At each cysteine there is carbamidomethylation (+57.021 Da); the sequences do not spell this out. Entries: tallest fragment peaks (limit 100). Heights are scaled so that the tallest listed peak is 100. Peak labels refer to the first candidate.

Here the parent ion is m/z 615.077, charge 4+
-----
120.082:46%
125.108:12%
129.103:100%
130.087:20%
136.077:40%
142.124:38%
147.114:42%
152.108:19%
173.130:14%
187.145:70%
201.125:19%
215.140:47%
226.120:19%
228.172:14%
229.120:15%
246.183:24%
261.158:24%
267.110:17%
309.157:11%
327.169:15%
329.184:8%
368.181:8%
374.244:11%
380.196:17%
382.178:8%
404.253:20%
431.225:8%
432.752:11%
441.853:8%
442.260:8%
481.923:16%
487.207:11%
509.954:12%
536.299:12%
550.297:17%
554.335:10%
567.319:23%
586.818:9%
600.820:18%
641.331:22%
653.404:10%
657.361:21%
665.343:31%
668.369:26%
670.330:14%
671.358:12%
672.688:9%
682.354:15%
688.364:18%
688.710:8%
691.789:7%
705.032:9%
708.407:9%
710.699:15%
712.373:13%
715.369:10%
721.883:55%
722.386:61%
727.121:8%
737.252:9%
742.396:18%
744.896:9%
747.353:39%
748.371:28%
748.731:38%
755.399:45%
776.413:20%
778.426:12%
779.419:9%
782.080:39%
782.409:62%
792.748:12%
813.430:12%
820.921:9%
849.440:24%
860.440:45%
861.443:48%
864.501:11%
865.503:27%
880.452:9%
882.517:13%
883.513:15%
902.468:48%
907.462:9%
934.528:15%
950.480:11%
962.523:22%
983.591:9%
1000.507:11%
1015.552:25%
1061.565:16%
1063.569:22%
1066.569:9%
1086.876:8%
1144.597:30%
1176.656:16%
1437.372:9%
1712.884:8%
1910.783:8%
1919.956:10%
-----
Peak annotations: 120.08 immonium F, 129.10 y1-H2O, 130.09 y1-NH3, 136.08 immonium Y, 147.11 y1, 187.15 a2, 215.14 b2, 228.17 y2-H2O, 246.18 y2, 329.18 int(TLN), 380.20 int(IHE), 404.25 y4, 567.32 y5, 641.33 y11²⁺, 657.36 b11²⁺, 668.37 y6, 672.69 y17³⁺, 710.70 y18³⁺, 721.88 b12²⁺, 722.39 b12²⁺ iso1, 755.40 y7, 778.43 b13²⁺, 782.08 y20³⁺, 782.41 y20³⁺ iso1, 902.47 y8, 950.48 y16-NH3²⁺, 1015.55 y9, 1063.57 b9, 1144.60 y10, 1176.66 b10
Putative peptide: LTLNVNRDHIHEIFSTYGTVK
Estimated probability: 0.99
Chemical formula: C110H173N31O33
Share of listed intensity explained: 48%
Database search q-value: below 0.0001
Order not shown by the fragments: V5-H9, G18-T19

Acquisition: Species sampled: Trichoplusia ni. Human UBR4/KCMF1/CALM1 E4 ubiquitin ligase complexes (wild type and deletions of the KCMF1 ZZ-DZB domain, the UBR4 BS2 domain or the UBR4 UBL domain) were purified from insect cells. LC-MS identified insect proteins that copurify with the complexes, looking for proteins lost on domain deletion. Digests with three proteases were used to map the native N-termini of the copurified proteins. Each run is a combined search result covering several complex variants. Recorded for this sample: strain: High Five cells; material: purified recombinant human UBR4/KCMF1/CALM1 complex with copurified insect proteins; extract: HisTrap affinity and size-exclusion purification. Protease for the digest: trypsin. Acquisition details: instrument Orbitrap Exploris 480, fragmentation HCD.